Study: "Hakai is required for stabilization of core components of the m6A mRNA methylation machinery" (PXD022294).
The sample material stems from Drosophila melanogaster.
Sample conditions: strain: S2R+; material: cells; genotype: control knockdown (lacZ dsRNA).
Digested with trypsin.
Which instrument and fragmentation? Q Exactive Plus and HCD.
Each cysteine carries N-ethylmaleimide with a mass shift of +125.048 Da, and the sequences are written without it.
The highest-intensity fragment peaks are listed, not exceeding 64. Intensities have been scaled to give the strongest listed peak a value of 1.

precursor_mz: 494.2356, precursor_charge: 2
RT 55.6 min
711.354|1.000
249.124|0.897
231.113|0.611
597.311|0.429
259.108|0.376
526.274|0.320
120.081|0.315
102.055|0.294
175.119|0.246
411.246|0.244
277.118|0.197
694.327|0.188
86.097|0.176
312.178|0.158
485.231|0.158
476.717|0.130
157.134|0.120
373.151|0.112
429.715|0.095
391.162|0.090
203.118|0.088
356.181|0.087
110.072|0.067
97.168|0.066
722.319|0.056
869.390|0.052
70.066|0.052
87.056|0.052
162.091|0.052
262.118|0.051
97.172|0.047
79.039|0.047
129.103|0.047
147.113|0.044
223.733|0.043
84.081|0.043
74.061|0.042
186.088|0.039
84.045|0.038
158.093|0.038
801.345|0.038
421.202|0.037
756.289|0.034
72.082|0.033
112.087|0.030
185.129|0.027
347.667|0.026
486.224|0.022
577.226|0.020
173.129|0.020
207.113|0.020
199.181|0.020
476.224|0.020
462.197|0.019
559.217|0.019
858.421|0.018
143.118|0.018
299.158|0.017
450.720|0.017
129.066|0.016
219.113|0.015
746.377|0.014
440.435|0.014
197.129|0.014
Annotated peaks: {"72.082": "V immonium", "87.056": "N immonium", "102.055": "a1", "110.072": "H immonium", "112.087": "R-NH3 immonium", "120.081": "F immonium", "158.093": "y1-NH3", "175.119": "y1", "186.088": "NA internal", "249.124": "a2", "259.108": "b2-H2O", "262.118": "FN internal", "277.118": "b2", "299.158": "y5++", "312.178": "y2", "347.667": "y6-NH3++", "356.181": "y6++", "373.151": "b3-H2O", "391.162": "b3", "411.246": "y3", "421.202": "y7-NH3++", "429.715": "y7++", "462.197": "b4", "485.231": "parent-H2O++", "526.274": "y4", "559.217": "b5-H2O", "577.226": "b5", "597.311": "y5", "694.327": "y6-NH3", "711.354": "y6", "858.421": "y7"}
Candidates, best first: {"(+42.01)-SFNADVHR": "90%"}
Formula: C42H62N14O14
Calculated mass: 986.4570 Da
Mass error: -0.4 ppm
Share of listed intensity explained: 73%
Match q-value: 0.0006
Taxon: Drosophila melanogaster
Measured neutral mass: 986.457 Da
Stretches of unproven order: none